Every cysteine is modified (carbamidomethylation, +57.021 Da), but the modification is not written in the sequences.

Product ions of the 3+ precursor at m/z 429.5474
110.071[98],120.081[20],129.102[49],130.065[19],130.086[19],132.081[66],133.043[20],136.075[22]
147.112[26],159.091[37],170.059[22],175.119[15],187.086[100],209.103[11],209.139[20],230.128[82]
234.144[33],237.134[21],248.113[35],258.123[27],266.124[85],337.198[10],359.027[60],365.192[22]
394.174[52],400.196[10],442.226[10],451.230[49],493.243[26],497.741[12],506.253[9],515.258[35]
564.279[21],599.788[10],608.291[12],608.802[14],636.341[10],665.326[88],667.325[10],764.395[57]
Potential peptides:
  AWGAHVTAVCSK, 0.99
Mods: only the fixed ones
Elemental formula: C56H87N17O16S
Theoretical neutral mass: 1285.6237 Da
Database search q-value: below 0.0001
From protein: NAD(P)H oxidoreductase RTN4IP1, mitochondrial (Rtn4ip1, Q924D0)
Protein positions: 227-238
Measured neutral mass: 1285.620 Da
Fragment assignments: 110.071 is H immonium, 665.326 is y6, 266.124 is internal GAH, 230.128 is a2, 764.395 is y7, 394.174 is y3, 451.230 is y8^2, 129.102 is y1-18, 159.091 is W immonium, 515.258 is y10^2, 234.144 is y2, 258.123 is b2, 147.112 is y1, 493.243 is y4, 365.192 is internal GAHV, 564.279 is y5, 237.134 is internal HV, 209.139 is internal HV-28, 133.043 is C(cam) immonium, 130.086 is y1-17, 209.103 is internal AH, 442.226 is y8-18^2, 599.788 is y11-17^2, 506.253 is y10-18^2

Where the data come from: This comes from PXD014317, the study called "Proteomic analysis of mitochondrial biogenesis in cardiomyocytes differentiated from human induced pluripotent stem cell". Species listed for the study: Homo sapiens and Mus musculus. Sample details: material: heart; time: adult (90 days); extract: mitochondria-enriched protein extract. Protein digestion was performed with trypsin. The instrument used was Q Exactive.